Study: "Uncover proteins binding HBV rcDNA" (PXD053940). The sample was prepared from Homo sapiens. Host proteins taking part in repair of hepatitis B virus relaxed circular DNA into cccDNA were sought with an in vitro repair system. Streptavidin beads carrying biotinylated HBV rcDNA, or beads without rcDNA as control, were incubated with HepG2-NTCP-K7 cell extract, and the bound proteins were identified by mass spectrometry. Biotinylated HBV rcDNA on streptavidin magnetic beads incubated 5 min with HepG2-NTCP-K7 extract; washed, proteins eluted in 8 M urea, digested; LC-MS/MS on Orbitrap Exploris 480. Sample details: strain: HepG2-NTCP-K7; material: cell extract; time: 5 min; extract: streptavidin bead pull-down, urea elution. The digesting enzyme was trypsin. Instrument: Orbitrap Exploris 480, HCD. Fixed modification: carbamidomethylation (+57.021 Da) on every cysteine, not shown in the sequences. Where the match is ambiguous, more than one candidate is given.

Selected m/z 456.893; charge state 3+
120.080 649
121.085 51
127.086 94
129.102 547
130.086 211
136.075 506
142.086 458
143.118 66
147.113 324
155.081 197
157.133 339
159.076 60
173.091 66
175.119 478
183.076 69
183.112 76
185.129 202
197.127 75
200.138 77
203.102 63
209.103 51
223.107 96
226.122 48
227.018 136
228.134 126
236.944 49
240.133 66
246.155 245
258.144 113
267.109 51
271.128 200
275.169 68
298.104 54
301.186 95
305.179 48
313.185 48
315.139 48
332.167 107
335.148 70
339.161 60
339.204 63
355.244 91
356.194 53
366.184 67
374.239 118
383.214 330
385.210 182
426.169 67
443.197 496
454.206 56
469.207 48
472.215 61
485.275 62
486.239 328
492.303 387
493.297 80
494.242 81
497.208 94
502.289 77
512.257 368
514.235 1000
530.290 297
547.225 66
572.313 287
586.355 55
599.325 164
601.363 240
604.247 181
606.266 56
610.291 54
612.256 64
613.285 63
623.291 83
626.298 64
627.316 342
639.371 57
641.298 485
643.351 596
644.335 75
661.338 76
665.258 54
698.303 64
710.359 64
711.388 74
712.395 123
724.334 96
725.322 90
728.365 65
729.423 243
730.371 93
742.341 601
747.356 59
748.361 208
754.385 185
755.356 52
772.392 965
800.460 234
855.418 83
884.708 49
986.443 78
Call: (+43.01)-RDQALTEEHAR
Confidence: good
Modifications: carbamylation on the N-terminus; Calculated monoisotopic mass: 1367.6542 Da; Matched intensity: 34%; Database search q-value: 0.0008; Organism: Homo sapiens; Observed mass: 1367.657 Da; Residues whose order the peaks leave open: R1-D2
Matched peaks:
y1+ 175.119
y2+ 246.155
y3+ 383.214
y4+ 512.257
y5+ 641.298
y6+ 742.341
y7+ 855.418
b2+ 315.139
b3+ 443.197
b4+ 514.235
b5+ 627.316
b6+ 728.365
b8+ 986.443
y3-NH3+ 366.184
y4-H2O+ 494.242
y5-H2O+ 623.291
y6-H2O+ 724.334
y6-NH3+ 725.322
b3-NH3+ 426.169
b4-NH3+ 497.208
b5-NH3+ 610.291
b6-H2O+ 710.359
a4+ 486.239
a5+ 599.325
int. QAL 313.185